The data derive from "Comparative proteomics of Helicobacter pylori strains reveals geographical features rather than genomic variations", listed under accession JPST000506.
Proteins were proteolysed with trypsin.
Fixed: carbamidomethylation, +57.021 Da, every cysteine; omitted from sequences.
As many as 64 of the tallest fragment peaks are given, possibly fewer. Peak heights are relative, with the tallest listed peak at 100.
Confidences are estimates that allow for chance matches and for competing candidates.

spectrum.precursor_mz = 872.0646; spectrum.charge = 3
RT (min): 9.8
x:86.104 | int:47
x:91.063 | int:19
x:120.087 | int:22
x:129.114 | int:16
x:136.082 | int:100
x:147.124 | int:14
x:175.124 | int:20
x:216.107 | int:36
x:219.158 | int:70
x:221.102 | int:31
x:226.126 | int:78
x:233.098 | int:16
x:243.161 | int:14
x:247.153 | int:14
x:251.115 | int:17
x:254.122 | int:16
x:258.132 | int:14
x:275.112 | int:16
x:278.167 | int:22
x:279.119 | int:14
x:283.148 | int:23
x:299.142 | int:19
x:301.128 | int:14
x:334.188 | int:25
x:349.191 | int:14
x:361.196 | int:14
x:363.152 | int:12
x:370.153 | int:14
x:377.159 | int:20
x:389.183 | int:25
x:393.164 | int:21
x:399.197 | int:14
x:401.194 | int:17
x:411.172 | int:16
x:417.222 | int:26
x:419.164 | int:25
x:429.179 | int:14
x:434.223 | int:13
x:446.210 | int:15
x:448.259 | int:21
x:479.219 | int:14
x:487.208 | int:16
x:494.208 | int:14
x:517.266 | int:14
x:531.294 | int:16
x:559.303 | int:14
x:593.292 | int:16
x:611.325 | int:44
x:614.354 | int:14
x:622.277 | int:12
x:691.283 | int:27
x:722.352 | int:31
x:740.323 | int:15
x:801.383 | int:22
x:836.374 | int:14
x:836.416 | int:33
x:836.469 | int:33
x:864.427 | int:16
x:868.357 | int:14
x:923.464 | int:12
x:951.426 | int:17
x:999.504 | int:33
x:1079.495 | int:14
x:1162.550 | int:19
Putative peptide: FVTNMFYEGYSIYYPQYGLMK [low, 60%]
Fragment annotation:
x:86.104 | int:47 | annotation:unassigned
x:91.063 | int:19 | annotation:unassigned
x:120.087 | int:22 | annotation:unassigned
x:129.114 | int:16 | annotation:unassigned
x:136.082 | int:100 | annotation:unassigned
x:147.124 | int:14 | annotation:unassigned
x:175.124 | int:20 | annotation:unassigned
x:216.107 | int:36 | annotation:unassigned
x:219.158 | int:70 | annotation:unassigned
x:221.102 | int:31 | annotation:unassigned
x:226.126 | int:78 | annotation:unassigned
x:233.098 | int:16 | annotation:unassigned
x:243.161 | int:14 | annotation:unassigned
x:247.153 | int:14 | annotation:unassigned
x:251.115 | int:17 | annotation:unassigned
x:254.122 | int:16 | annotation:unassigned
x:258.132 | int:14 | annotation:unassigned
x:275.112 | int:16 | annotation:unassigned
x:278.167 | int:22 | annotation:unassigned
x:279.119 | int:14 | annotation:unassigned
x:283.148 | int:23 | annotation:unassigned
x:299.142 | int:19 | annotation:unassigned
x:301.128 | int:14 | annotation:unassigned
x:334.188 | int:25 | annotation:unassigned
x:349.191 | int:14 | annotation:unassigned
x:361.196 | int:14 | annotation:unassigned
x:363.152 | int:12 | annotation:unassigned
x:370.153 | int:14 | annotation:unassigned
x:377.159 | int:20 | annotation:unassigned
x:389.183 | int:25 | annotation:unassigned
x:393.164 | int:21 | annotation:unassigned
x:399.197 | int:14 | annotation:unassigned
x:401.194 | int:17 | annotation:unassigned
x:411.172 | int:16 | annotation:unassigned
x:417.222 | int:26 | annotation:unassigned
x:419.164 | int:25 | annotation:unassigned
x:429.179 | int:14 | annotation:unassigned
x:434.223 | int:13 | annotation:unassigned
x:446.210 | int:15 | annotation:unassigned
x:448.259 | int:21 | annotation:y4
x:479.219 | int:14 | annotation:unassigned
x:487.208 | int:16 | annotation:unassigned
x:494.208 | int:14 | annotation:unassigned
x:517.266 | int:14 | annotation:unassigned
x:531.294 | int:16 | annotation:unassigned
x:559.303 | int:14 | annotation:unassigned
x:593.292 | int:16 | annotation:unassigned
x:611.325 | int:44 | annotation:y5
x:614.354 | int:14 | annotation:unassigned
x:622.277 | int:12 | annotation:unassigned
x:691.283 | int:27 | annotation:unassigned
x:722.352 | int:31 | annotation:y6-NH3
x:740.323 | int:15 | annotation:unassigned
x:801.383 | int:22 | annotation:unassigned
x:836.374 | int:14 | annotation:unassigned
x:836.416 | int:33 | annotation:unassigned
x:836.469 | int:33 | annotation:unassigned
x:864.427 | int:16 | annotation:unassigned
x:868.357 | int:14 | annotation:unassigned
x:923.464 | int:12 | annotation:unassigned
x:951.426 | int:17 | annotation:unassigned
x:999.504 | int:33 | annotation:y8
x:1079.495 | int:14 | annotation:unassigned
x:1162.550 | int:19 | annotation:y9